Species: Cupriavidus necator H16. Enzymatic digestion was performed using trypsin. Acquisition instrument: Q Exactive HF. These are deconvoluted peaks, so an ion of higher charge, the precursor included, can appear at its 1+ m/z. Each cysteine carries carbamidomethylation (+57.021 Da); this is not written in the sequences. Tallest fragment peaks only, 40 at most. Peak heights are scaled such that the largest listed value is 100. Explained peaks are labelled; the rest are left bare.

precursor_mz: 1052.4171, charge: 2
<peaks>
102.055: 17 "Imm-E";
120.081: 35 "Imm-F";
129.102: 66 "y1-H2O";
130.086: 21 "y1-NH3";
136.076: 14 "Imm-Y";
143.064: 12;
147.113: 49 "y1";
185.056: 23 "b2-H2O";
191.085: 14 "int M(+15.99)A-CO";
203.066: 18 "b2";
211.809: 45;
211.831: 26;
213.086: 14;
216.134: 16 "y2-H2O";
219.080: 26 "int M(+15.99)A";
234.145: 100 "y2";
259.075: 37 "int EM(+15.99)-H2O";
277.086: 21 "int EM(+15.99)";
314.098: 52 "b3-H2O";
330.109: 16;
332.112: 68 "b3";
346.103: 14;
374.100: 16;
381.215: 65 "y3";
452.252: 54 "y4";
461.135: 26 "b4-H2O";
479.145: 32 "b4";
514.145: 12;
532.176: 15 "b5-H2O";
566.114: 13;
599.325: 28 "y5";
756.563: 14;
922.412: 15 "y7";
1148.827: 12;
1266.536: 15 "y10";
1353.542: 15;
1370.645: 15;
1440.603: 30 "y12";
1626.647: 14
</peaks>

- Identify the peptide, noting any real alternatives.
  {"DSEM(+15.99)ANSSNTECYFAFSK": "99%"}

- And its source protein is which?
  Hypothetical lipoprotein (H16_B2304, Q0JYT8), residues 148 to 165.